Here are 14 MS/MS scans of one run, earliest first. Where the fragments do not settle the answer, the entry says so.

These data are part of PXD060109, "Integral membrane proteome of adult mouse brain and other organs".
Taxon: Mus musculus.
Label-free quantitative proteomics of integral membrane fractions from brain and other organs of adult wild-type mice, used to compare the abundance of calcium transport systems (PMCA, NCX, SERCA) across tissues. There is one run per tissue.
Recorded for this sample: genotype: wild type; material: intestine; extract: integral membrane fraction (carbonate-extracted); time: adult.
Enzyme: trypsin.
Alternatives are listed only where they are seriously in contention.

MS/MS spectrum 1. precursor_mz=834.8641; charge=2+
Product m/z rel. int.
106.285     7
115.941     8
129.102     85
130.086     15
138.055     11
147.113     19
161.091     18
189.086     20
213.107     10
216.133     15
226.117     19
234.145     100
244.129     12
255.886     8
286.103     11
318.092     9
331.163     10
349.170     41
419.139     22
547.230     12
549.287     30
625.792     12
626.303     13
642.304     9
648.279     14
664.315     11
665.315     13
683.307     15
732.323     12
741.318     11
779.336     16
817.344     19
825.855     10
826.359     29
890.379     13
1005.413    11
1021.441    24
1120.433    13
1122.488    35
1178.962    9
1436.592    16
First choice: TSDDKTNQDDSLDSK
ID confidence: 99%
Matched intensity: 79%; Protein: Protein sel-1 homolog 1 (Sel1l, Q9Z2G6); Peptide ends: one end was not made by the enzyme
Annotation: {"234.145": "y2", "129.102": "y1-H2O", "349.170": "y3", "1122.488": "y10", "549.287": "y5", "826.359": "parent-NH3(2+)", "1021.441": "y9", "419.139": "b4", "189.086": "b2", "147.113": "y1", "161.091": "a2", "779.336": "y7", "216.133": "y2-H2O", "683.307": "y12(2+)", "130.086": "y1-NH3", "648.279": "b6", "1120.433": "b10", "890.379": "b8", "547.230": "b5", "625.792": "y11(2+)", "244.129": "int. DK", "1005.413": "b9", "286.103": "b3-H2O", "664.315": "y6", "825.855": "parent-H2O(2+)", "331.163": "y3-H2O", "318.092": "int. SDD"}

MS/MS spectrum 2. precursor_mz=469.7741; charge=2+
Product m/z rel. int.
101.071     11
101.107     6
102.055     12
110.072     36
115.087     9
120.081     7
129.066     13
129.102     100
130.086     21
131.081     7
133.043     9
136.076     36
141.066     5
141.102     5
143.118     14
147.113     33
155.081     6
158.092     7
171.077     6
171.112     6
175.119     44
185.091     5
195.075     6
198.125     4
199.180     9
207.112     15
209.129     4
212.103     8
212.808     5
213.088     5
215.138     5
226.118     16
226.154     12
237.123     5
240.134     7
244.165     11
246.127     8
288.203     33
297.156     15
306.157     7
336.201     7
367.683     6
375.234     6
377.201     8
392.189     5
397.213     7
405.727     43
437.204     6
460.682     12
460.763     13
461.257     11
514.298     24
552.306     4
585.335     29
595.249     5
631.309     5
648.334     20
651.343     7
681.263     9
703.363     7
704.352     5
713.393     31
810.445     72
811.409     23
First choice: KPQAPELR
ID confidence: 99%
Matched intensity: 40%; Peptide ends: one end was not made by the enzyme
Annotation: {"810.445": "y7", "175.119": "y1", "405.727": "y7(2+)", "288.203": "y2", "713.393": "y6", "585.335": "y5", "514.298": "y4", "297.156": "int. PQA", "102.055": "Imm-E", "226.154": "b2", "461.257": "parent-NH3(2+)", "101.071": "Imm-Q", "336.201": "b3-H2O", "651.343": "b6", "158.092": "y1-NH3", "397.213": "y7-NH3(2+)", "101.107": "a1", "209.129": "b2-NH3"}

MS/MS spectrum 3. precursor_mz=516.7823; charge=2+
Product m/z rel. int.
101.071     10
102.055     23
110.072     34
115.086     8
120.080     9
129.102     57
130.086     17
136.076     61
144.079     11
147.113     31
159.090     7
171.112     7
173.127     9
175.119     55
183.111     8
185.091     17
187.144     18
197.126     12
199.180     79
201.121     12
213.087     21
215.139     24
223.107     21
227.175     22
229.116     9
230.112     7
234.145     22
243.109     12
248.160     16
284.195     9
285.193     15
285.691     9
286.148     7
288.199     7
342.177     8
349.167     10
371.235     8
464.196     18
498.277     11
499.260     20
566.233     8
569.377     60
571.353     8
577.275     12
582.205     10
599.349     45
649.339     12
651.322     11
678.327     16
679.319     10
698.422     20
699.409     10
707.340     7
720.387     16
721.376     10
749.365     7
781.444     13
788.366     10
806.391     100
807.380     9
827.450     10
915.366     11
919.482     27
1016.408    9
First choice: ILGATIDN[Deamidated]SK
ID confidence: 99%
Matched intensity: 37%; Protein: Keratin, type I cytoskeletal 19 (Krt19, P19001)
Annotation: {"806.391": "y8", "199.180": "a2", "129.102": "y1-H2O", "147.113": "y1", "919.482": "y9", "227.175": "b2", "234.145": "y2", "464.196": "y4", "130.086": "y1-NH3", "678.327": "y6", "577.275": "y5", "349.167": "y3", "788.366": "y8-H2O", "284.195": "b3", "230.112": "int. GAT", "749.365": "y7"}

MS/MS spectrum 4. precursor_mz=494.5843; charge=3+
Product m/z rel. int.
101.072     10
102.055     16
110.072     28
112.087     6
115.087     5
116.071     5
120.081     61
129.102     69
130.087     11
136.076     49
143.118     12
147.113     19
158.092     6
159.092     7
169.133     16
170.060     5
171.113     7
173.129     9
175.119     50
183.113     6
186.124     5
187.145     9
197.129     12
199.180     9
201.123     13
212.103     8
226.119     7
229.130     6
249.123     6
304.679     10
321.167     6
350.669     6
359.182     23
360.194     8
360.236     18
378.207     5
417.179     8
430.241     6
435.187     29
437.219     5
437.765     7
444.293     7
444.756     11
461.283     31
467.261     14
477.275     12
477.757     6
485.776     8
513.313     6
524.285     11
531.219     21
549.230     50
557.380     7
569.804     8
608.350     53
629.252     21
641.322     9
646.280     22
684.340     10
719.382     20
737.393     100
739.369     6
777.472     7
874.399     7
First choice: [Formyl]-DYKNPVEFTGKR
ID confidence: 85%
Matched intensity: 63%; Protein: Flavin-containing monooxygenase 5 (Fmo5, P97872)
Annotation: {"737.393": "y6", "120.081": "Imm-F", "608.350": "y5", "549.230": "b4", "175.119": "y1", "136.076": "Imm-Y", "461.283": "y4", "435.187": "b3", "646.280": "b5", "629.252": "b5-NH3", "531.219": "b4-H2O", "719.382": "y6-H2O", "360.236": "y3", "169.133": "int. PV-CO", "102.055": "Imm-E", "467.261": "y8(2+)", "197.129": "int. PV", "524.285": "y9(2+)", "304.679": "y5(2+)", "417.179": "b3-H2O", "212.103": "int. NP", "360.194": "y6-H2O(2+)", "874.399": "b7", "158.092": "y1-NH3", "249.123": "int. FT", "112.087": "Imm-R-NH3", "186.124": "int. GK"}

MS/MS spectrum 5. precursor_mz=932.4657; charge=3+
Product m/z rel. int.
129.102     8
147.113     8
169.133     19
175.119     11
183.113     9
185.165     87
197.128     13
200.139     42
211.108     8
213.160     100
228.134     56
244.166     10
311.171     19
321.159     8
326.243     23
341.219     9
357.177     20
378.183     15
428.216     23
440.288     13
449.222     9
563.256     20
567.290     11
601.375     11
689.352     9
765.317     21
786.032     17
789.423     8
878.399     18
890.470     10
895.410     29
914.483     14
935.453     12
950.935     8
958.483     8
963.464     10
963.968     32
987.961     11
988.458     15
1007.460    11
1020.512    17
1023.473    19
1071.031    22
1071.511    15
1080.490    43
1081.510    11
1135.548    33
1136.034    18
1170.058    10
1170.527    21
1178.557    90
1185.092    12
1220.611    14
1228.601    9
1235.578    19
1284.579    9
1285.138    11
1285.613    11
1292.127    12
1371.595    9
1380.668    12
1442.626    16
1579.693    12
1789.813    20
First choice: VILNPVNAGQPLHASNYELSDNAGC[Propionamide]K
ID confidence: 90%
Matched intensity: 67%; Protein: Inositol 1,4,5-trisphosphate-gated calcium channel ITPR3 (Itpr3, P70227)
Annotation: {"213.160": "b2", "1178.557": "y22(2+)", "185.165": "a2", "228.134": "int. LN", "1080.490": "y20(2+)", "200.139": "int. LN-CO", "895.410": "y16(2+)", "326.243": "b3", "1170.527": "y10", "765.317": "y7", "1789.813": "y16", "563.256": "y5", "311.171": "int. NPV", "169.133": "int. PV-CO", "1235.578": "y23(2+)", "1023.473": "y19(2+)", "878.399": "y8", "1442.626": "y13", "378.183": "y3", "988.458": "y18(2+) 13C", "197.128": "int. PV", "440.288": "b4", "1292.127": "y24(2+)", "1579.693": "y14", "1007.460": "y9", "567.290": "int. PVNAGQ", "987.961": "y18(2+)", "1170.058": "y22-NH3(2+)", "449.222": "y4", "341.219": "int. ILN", "1371.595": "y12", "321.159": "y2", "129.102": "y1-H2O", "147.113": "y1", "950.935": "y17-NH3(2+)"}

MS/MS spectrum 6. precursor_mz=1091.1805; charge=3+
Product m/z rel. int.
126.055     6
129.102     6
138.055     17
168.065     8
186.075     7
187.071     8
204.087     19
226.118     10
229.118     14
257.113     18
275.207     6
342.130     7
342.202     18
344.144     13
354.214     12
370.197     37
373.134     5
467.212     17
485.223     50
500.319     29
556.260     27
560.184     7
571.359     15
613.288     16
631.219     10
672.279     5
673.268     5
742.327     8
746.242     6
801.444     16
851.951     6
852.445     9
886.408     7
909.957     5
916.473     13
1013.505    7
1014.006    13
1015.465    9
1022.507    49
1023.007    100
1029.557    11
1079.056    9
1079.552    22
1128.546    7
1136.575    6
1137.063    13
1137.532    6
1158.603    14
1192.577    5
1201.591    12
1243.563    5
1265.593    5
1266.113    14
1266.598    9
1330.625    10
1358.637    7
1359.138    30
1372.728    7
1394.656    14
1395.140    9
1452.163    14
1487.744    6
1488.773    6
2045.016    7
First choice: [Formyl]-IDLDAGEEEDIPEDSKDTIEIDTEAPQKK
ID confidence: 90%
Matched intensity: 71%; Protein: Sodium/glucose cotransporter 1 (Slc5a1, Q8C3K6)
Annotation: {"1023.007": "y18(2+) 13C", "485.223": "b4", "1022.507": "y18(2+)", "370.197": "b3", "500.319": "y4", "556.260": "b5", "1079.552": "y19(2+) 13C", "342.202": "a3", "257.113": "b2", "467.212": "b4-H2O", "801.444": "y7", "613.288": "b6", "571.359": "y5", "229.118": "a2", "1158.603": "y10", "344.144": "int. DLD", "916.473": "y8", "1014.006": "y18-NH3(2+)", "354.214": "int. PQK", "1029.557": "y9", "226.118": "int. PQ", "1079.056": "y19(2+)", "852.445": "y15(2+) 13C", "187.071": "int. DA", "742.327": "b7", "1372.728": "y12", "342.130": "int. PED", "1013.505": "y18-H2O(2+)", "1358.637": "y24(2+)", "1487.744": "y13", "275.207": "y2", "129.102": "y1-H2O", "1136.575": "y20(2+)", "851.951": "y15(2+)", "672.279": "int. PEDSKD", "373.134": "int. DAGE", "1192.577": "y21-NH3(2+)", "1265.593": "y22(2+)"}

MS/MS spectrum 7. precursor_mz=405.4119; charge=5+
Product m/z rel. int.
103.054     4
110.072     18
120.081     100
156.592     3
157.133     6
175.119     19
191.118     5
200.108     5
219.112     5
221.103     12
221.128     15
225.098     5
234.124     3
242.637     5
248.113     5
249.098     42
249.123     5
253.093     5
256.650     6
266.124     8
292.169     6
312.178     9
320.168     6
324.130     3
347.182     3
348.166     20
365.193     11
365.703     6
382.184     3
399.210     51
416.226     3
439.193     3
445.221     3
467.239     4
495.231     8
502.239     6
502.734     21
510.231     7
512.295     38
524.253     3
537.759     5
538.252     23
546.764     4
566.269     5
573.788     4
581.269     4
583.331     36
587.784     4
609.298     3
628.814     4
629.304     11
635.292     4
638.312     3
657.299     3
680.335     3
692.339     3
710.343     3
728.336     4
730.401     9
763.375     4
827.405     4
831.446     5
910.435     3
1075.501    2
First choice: QHVFASVHDAVTFALSHR selected as M+1
ID confidence: 99%
Matched intensity: 84%; Protein: Solute carrier family 26 member 6 (Slc26a6, Q8CIW6)
Annotation: {"120.081": "Imm-F", "399.210": "y3", "249.098": "b2-NH3", "512.295": "y4", "583.331": "y5", "538.252": "b10-NH3(2+)", "502.734": "b9-NH3(2+)", "348.166": "b3-NH3", "175.119": "y1", "110.072": "Imm-H", "221.128": "int. TF-CO", "365.193": "b3", "312.178": "y2", "730.401": "y6", "495.231": "b4-NH3", "266.124": "b2", "292.169": "y5(2+)", "256.650": "y4(2+)", "365.703": "y6(2+)", "502.239": "b9-H2O(2+)", "191.118": "int. FA-CO", "249.123": "int. TF", "253.093": "int. HD", "566.269": "b5-NH3", "248.113": "b2-H2O", "219.112": "int. FA", "831.446": "y7", "537.759": "b10-H2O(2+)", "225.098": "int. SH", "200.108": "y3(2+)", "546.764": "b10(2+)", "587.784": "b11-NH3(2+)", "445.221": "b8-NH3(2+)", "156.592": "y2(2+)", "416.226": "y7(2+)", "439.193": "int. SVHD", "638.312": "b12-NH3(2+)", "382.184": "y3-NH3", "324.130": "int. HDA", "347.182": "b3-H2O", "1075.501": "b10-NH3"}

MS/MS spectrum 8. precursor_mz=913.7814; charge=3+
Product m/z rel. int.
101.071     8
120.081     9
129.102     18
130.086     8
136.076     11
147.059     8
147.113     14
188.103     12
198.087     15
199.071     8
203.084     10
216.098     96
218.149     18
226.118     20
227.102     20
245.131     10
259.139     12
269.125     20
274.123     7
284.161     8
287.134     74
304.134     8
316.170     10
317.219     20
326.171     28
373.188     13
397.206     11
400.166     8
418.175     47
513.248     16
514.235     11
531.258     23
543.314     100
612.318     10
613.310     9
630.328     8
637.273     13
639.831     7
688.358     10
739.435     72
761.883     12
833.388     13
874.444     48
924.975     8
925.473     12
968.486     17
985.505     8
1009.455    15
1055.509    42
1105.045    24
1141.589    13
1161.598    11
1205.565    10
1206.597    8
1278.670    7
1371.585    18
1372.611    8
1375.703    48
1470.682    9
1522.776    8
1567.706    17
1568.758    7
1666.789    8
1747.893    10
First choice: NTAMLVC[Propionamide]STPQFPHGVMDPVPEVAK
ID confidence: 75%
Annotation: {"543.314": "y5", "216.098": "b2", "287.134": "b3", "739.435": "y7", "874.444": "y16(2+)", "1375.703": "y13", "418.175": "b4", "1055.509": "y19(2+)", "326.171": "int. VPE", "1105.045": "y20(2+)", "531.258": "b5", "269.125": "b3-H2O", "227.102": "int. PE", "317.219": "y3", "226.118": "int. PQ", "129.102": "y1-H2O", "218.149": "y2", "968.486": "y18(2+)", "513.248": "b5-H2O", "198.087": "b2-H2O", "147.113": "y1", "637.273": "int. PHGVMD", "1141.589": "y11", "373.188": "int. PQF", "761.883": "y14(2+)", "259.139": "a3", "925.473": "y17(2+) 13C", "188.103": "a2", "397.206": "int. PEVA", "514.235": "b5-NH3", "1161.598": "y21(2+)", "203.084": "int. AM", "316.170": "int. AML", "1747.893": "y16", "612.318": "b6-H2O", "688.358": "y13(2+)", "245.131": "int. ML", "613.310": "b6-NH3", "120.081": "Imm-F", "630.328": "b6", "130.086": "y1-NH3", "101.071": "Imm-Q", "985.505": "y9", "1522.776": "y14", "304.134": "int. TAM", "924.975": "y17(2+)", "199.071": "b2-NH3", "400.166": "b4-H2O", "274.123": "int. VC[Propionamide]", "639.831": "y12(2+)"}

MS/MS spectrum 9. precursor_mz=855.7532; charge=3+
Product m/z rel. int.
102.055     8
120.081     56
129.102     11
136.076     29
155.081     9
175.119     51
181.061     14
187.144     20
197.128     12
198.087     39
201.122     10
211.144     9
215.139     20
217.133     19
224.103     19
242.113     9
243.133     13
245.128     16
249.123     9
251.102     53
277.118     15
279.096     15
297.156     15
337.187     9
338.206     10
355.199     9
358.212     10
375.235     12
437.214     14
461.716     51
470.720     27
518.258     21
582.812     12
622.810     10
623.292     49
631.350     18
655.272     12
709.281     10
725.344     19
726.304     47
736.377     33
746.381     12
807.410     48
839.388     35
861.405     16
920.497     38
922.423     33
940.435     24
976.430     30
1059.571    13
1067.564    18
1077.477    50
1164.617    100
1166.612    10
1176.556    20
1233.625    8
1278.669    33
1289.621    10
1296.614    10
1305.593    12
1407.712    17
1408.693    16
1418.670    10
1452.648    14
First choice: [Carbamidomethyl]-NMVDAGDAITIENPFLAIWFDR
ID confidence: 10%
Also possible: NM[Carbamidomethyl]VDAGDAITIENPFLAIWFDR (10%); NMVDAGD[Carbamidomethyl]AITIENPFLAIWFDR (10%); NMVD[Carbamidomethyl]AGDAITIENPFLAIWFDR (10%)
The doubt is over which residue is modified.
Annotation, assuming the first: {"1164.617": "y9", "120.081": "Imm-F", "175.119": "y1", "623.292": "y4", "807.410": "y6", "920.497": "y7", "1278.669": "y10", "736.377": "y5", "1067.564": "y8", "1407.712": "y11", "437.214": "y3", "582.812": "y9(2+)", "358.212": "int. PFL", "102.055": "Imm-E"}

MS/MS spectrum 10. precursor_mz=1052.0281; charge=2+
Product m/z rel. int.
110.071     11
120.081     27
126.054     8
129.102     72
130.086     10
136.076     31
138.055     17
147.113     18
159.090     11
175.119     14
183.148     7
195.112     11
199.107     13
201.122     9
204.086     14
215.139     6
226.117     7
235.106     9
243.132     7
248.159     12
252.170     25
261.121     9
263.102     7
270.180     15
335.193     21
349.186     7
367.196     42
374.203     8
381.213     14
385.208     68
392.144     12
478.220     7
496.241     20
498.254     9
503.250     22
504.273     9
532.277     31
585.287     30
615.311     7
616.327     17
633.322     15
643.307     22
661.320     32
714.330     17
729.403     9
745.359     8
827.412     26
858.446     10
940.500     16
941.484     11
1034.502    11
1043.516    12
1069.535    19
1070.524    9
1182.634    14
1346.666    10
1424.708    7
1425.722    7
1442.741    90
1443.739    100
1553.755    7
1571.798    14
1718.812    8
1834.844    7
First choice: [Formyl]-LKDFEPYLEILESYSTK
ID confidence: 80%
Also possible: LK[Formyl]DFEPYLEILESYSTK (5%)
The doubt is over which residue is modified.
Protein: Sphingosine-1-phosphate lyase 1 (Sgpl1, Q8R0X7)
Annotation, assuming the first: {"1443.739": "y12 13C", "1442.741": "y12", "129.102": "y1-H2O", "385.208": "b3", "367.196": "b3-H2O", "661.320": "b5", "532.277": "b4", "136.076": "Imm-Y", "585.287": "y5", "120.081": "Imm-F", "827.412": "y7", "252.170": "b2-H2O", "643.307": "b5-H2O", "503.250": "int. EPYL", "335.193": "y3", "1069.535": "y9", "147.113": "y1", "714.330": "y6", "940.500": "y8", "270.180": "b2", "633.322": "a5", "1571.798": "y13", "1182.634": "y10", "392.144": "int. DFE", "248.159": "y2", "1043.516": "parent-NH3(2+)", "130.086": "y1-NH3", "261.121": "int. PY", "498.254": "y4", "235.106": "int. DF-CO", "1425.722": "y12-NH3", "263.102": "int. DF", "243.132": "int. LE", "1553.755": "y13-H2O", "215.139": "int. LE-CO"}

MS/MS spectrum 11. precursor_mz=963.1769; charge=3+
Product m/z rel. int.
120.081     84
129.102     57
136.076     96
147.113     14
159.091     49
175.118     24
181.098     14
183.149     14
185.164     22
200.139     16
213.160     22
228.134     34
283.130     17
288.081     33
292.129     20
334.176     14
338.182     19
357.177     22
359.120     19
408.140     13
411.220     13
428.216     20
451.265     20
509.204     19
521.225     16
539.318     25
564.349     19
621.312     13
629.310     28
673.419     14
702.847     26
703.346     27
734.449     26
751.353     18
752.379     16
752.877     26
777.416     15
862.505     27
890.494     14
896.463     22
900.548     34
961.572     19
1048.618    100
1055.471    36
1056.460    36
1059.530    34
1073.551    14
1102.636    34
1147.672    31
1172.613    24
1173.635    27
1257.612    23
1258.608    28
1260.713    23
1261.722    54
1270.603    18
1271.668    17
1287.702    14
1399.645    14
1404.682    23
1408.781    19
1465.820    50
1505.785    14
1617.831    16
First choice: LAGVTALSC[Carbamidomethyl]WLPLRASFSQGPINSANR selected as M+1
ID confidence: 30%
Annotation: {"120.081": "Imm-F", "159.091": "Imm-W", "1059.530": "b10", "752.877": "y14(2+)", "175.118": "y1", "1172.613": "b11", "1617.831": "y15"}

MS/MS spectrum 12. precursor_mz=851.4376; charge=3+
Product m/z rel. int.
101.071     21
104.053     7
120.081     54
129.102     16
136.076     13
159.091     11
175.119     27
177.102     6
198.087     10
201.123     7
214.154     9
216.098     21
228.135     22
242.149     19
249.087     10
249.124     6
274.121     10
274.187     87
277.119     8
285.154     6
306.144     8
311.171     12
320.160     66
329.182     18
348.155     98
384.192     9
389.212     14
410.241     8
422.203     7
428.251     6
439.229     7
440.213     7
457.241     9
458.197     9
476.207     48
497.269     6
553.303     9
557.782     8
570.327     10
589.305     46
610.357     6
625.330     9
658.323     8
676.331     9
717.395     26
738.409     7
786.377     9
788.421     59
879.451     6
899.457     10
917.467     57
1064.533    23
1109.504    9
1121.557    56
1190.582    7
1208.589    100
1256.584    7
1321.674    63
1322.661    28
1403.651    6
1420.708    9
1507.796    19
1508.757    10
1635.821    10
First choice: [Formyl]-YGVQLSQIQSVISGFEAQLSDVR
ID confidence: 90%
Matched intensity: 83%; Protein: Keratin, type I cytoskeletal 19 (Krt19, P19001)
Annotation: {"1208.589": "y11", "348.155": "b3", "274.187": "y2", "320.160": "a3", "1321.674": "y12", "788.421": "y7", "917.467": "b8", "1121.557": "y10", "120.081": "Imm-F", "476.207": "b4", "589.305": "b5", "175.119": "y1", "717.395": "y6", "1064.533": "y9", "228.135": "int. VQ", "216.098": "int. SQ", "101.071": "Imm-Q", "242.149": "int. QL", "1507.796": "y14", "329.182": "int. QLS", "389.212": "y3", "136.076": "Imm-Y", "311.171": "int. QLS-H2O", "249.087": "b2", "198.087": "int. SQ-H2O", "1635.821": "b15", "899.457": "b8-H2O", "786.377": "b7-H2O", "676.331": "b6", "458.197": "b4-H2O", "214.154": "int. QL-CO", "457.241": "int. QLSQ", "658.323": "b6-H2O", "277.119": "int. FE", "201.123": "int. LS", "1190.582": "y11-H2O", "285.154": "int. GVQ", "428.251": "int. VQLS", "249.124": "int. FE-CO"}

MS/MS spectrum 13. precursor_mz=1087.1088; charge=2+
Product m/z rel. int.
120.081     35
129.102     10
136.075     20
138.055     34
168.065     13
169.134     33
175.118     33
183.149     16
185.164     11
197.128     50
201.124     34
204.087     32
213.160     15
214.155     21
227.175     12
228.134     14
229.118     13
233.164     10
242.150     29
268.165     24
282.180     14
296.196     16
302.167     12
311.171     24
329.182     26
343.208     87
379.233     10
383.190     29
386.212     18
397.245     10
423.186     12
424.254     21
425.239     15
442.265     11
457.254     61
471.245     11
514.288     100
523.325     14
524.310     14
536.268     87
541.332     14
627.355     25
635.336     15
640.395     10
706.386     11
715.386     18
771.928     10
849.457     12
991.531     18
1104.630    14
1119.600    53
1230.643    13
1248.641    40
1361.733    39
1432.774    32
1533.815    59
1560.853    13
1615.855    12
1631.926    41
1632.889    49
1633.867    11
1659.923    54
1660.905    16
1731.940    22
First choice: QLSIVVTALEGAAATLVPVADL with a sodium ion in place of a proton (+21.982 Da) (unlocalised)
ID confidence: 75%
Also possible: LQSIVVTALEGAAATLVPVADL and a sodium ion in place of a proton (+21.982 Da), position not fixed by the fragments (15%)
Two adjacent residues could be the other way round.
Annotation, assuming the first: {"536.268": "y5", "1533.815": "y16", "1119.600": "y12", "1632.889": "y17", "1248.641": "y13", "1361.733": "y14", "1432.774": "y15", "242.150": "b2", "329.182": "b3", "268.165": "int. PVA", "311.171": "b3-H2O", "1731.940": "y18", "424.254": "b4-H2O", "214.155": "a2", "991.531": "y10", "296.196": "int. VPV", "425.239": "b4-NH3", "635.336": "y6", "523.325": "b5-H2O", "541.332": "b5", "524.310": "b5-NH3", "1230.643": "y13-H2O", "849.457": "y8", "442.265": "b4", "640.395": "b6"}

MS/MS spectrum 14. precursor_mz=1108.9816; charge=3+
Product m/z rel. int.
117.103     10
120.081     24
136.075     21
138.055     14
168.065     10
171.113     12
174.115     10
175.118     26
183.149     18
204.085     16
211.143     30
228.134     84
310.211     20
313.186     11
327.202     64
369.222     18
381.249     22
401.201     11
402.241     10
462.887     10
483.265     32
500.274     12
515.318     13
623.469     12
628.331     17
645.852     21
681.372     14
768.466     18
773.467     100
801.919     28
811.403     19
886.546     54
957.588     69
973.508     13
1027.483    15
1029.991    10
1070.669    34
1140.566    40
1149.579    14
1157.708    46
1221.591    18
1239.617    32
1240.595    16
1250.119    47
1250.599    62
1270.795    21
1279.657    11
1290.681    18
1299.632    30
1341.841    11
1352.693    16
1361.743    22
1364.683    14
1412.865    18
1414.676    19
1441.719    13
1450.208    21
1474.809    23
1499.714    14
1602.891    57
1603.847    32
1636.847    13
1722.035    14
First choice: GVLGVTAGAHGWLAALQPLVAALSLALPGLALFR selected as M+1
ID confidence: 85%
Matched intensity: 48%; Protein: Antigen peptide transporter 1 (Tap1, P21958)
Annotation: {"773.467": "y7", "957.588": "y9", "327.202": "b4", "1602.891": "b17", "886.546": "y8", "1157.708": "y11", "1070.669": "y10", "211.143": "int. PL", "175.118": "y1", "120.081": "Imm-F", "1474.809": "b16", "1361.743": "b15", "381.249": "int. PLVA", "645.852": "b14(2+)", "1270.795": "y12", "310.211": "int. PLV", "1290.681": "b14", "1412.865": "y14", "183.149": "int. PL-CO", "1722.035": "y17", "681.372": "b15(2+)", "171.113": "int. LG", "313.186": "int. ALQ", "1341.841": "y13"}